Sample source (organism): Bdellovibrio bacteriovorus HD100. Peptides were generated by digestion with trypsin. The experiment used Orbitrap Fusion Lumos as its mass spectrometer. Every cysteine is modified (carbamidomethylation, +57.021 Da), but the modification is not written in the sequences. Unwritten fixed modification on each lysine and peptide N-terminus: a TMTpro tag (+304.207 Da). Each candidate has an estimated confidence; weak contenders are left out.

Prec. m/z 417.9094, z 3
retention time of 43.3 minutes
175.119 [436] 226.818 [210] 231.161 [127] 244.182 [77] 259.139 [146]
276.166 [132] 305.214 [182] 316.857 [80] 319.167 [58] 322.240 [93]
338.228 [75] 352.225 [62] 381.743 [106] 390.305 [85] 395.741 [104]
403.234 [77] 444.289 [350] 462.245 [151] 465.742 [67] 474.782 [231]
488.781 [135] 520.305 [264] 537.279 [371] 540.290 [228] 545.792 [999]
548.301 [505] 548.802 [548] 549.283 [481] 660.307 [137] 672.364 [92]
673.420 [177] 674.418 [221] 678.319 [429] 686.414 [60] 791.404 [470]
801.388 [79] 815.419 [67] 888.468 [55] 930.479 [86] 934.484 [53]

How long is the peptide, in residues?
The peptide has 7 residues.

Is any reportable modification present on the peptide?
None to report.

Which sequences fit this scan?
RIESWTR (secure, 99%)

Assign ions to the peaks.
175.12 = y1 | 276.17 = y2 | 462.25 = y3 | 549.28 = y4 | 678.32 = y5 | 791.40 = y6 | 231.16 = b1++ | 352.23 = b3++ | 395.74 = b4++ | 488.78 = b5++ | 259.14 = y2-NH3 | 660.31 = y5-H2O | 686.41 = b3-NH3 | 305.21 = cleaved tag

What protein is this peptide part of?
Uncharacterized protein (Bd1797, Q6MM47), residues 209 to 215.